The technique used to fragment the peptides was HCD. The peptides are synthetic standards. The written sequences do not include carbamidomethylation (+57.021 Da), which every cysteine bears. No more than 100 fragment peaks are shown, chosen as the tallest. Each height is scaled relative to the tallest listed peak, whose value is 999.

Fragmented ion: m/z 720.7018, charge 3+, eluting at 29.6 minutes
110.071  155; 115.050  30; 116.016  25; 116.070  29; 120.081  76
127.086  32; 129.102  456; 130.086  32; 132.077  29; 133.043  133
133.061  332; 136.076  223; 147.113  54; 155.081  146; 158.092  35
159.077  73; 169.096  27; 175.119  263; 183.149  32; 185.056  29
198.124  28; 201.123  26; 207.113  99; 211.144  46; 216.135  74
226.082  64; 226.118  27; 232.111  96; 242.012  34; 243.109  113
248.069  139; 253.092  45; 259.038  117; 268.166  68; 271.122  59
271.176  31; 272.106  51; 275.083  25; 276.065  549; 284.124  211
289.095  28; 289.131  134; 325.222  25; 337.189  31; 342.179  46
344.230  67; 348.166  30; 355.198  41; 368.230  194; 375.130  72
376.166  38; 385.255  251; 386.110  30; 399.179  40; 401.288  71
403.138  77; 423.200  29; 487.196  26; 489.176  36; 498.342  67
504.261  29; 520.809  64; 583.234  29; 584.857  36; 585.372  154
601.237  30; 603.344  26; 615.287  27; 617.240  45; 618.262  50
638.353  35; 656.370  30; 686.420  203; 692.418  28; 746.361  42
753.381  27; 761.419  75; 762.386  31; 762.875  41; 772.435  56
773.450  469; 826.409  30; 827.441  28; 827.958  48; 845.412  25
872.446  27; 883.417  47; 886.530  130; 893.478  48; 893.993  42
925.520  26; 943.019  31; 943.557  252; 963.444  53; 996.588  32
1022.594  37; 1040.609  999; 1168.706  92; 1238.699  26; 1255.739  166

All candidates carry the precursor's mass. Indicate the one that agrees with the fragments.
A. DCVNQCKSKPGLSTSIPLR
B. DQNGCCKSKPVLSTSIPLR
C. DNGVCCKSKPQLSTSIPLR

DCVNQCKSKPGLSTSIPLR, candidate A.

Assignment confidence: 0.99
Marked peaks:
ion	m/z
int(PG-28)	127.086
Imm-C(cam)	133.043
int(PG)	155.081
y1-17	158.092
y1	175.119
int(IP-28)	183.149
int(KS-18)	198.124
int(LS)	201.123
int(IP)	211.144
int(KS)	216.135
int(NQ)	243.109
a2	248.069
int(PGL)	268.166
y2-17	271.176
b2	276.065
int(QC)	289.095
int(CK)	289.131
int(VNQ)	342.179
int(KSK)	344.230
int(PGLS)	355.198
y3-17	368.230
b3	375.130
int(CKS)	376.166
y3	385.255
int(NQC)	403.138
b4	489.176
y4	498.342
int(CKSK)	504.261
y10^2+	520.809
y11^2+	584.857
y5	585.372
b5	617.240
y6	686.420
y13^2+	692.418
y14^2+	772.435
y7	773.450
y15-17^2+	827.958
y8	886.530
y16^2+	893.478
y17^2+	943.019
y9	943.557
y10-18	1022.594
y10	1040.609
y11	1168.706
y12-17	1238.699
y12	1255.739